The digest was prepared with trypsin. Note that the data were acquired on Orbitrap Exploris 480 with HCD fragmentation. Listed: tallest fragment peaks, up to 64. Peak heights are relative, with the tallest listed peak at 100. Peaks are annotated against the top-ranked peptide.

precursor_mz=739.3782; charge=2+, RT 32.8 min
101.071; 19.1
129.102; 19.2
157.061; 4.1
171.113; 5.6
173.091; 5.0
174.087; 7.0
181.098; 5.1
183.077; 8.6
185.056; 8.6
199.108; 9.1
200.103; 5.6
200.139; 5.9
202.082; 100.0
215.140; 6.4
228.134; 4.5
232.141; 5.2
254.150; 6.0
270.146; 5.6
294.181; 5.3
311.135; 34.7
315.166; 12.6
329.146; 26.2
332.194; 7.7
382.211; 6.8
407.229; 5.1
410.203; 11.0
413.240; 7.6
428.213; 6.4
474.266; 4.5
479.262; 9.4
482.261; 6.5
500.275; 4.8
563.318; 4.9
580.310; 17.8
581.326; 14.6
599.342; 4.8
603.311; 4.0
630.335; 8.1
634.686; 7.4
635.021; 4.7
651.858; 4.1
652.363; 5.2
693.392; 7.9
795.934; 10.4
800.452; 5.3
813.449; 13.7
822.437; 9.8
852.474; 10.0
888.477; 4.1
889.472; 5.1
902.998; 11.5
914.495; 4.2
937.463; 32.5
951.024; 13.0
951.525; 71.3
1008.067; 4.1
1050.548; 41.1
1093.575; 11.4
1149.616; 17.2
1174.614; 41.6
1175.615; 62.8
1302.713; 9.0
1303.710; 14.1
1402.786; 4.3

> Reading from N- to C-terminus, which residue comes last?
Lysine, K.

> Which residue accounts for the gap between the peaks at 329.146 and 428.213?
The interval measures 99.067 and matches valine (V), residue mass 99.068.

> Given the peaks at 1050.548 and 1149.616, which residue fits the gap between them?
The step is 99.068; valine (V) has residue mass 99.068 and matches it.

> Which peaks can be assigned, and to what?
imm Q (101.071) | y(1)-H2O (129.102) | a(2) (173.091) | b(2)-H2O (183.077) | y(2)-H2O (200.139) | b(3)-H2O (311.135) | y(3)-NH3 (315.166) | b(3) (329.146) | y(3) (332.194) | b(4)-H2O (410.203) | b(4) (428.213) | y(4) (479.262) | y(5) (580.310) | y(11)-H2O^2 (630.335) | y(6) (693.392) | y(7) (822.437) | y(8) (937.463) | y(9) (1050.548) | y(10) (1149.616)

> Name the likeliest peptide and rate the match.
EAQVLDEITFNAK
Est. probability: 90%
Further peaks fit a co-eluting peptide: SNIPTITSVKPYTPLELEGR (3+, m/z 739.07): b(2) (202.082) | y(2) (232.141) | y(4) (474.266) | y(5) (603.311) | y(7) (813.449) | y(8) (914.495) | y(10) (1174.614) | y(11) (1302.713)